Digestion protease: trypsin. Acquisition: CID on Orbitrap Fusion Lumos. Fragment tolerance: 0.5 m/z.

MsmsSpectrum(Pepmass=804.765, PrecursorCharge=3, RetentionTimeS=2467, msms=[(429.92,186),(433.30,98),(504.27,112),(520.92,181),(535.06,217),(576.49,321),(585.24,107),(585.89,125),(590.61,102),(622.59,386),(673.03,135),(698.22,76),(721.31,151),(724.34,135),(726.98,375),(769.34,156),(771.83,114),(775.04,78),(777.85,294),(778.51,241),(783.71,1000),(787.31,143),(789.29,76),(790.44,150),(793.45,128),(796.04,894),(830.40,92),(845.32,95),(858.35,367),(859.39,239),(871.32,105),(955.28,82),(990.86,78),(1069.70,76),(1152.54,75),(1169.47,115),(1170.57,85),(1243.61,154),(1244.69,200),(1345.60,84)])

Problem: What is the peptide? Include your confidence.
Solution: [TMT6plex]-YGLSAHPITPQM[Oxidation]FGYAGK[TMT6plex]
Match confidence: 99%

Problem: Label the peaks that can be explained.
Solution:
  433.30 y2
  504.27 y3
  724.34 y5
  871.32 y6
  1243.61 y9
  622.59 y9 2+
  673.03 y10 2+
  777.85 y12 2+
  721.31 b5
  858.35 b6
  429.92 b6 2+
  535.06 b8 2+
  1169.47 b9
  585.24 b9 2+
  698.22 b11 2+
  771.83 b12 2+
  845.32 b13 2+
  990.86 b16 2+
  576.49 b9-H2O 2+
  830.40 a6
  769.34 y12-NH3 2+ or y12-H2O 2+
  955.28 b15 2+ or b7
  859.39 b6 13C
  1170.57 b9 13C

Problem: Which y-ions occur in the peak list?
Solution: y2, y3, y5, y6, y9, y10 and y12.

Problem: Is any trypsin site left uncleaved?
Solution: None present.

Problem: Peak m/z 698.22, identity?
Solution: The ion at m/z 698.22 is b11 2+, corresponding to the first 11 residues (YGLSAHPITPQ), charge 2+.

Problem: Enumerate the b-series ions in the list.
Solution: b5, b6, b8, b9, b11, b12, b13 and b16.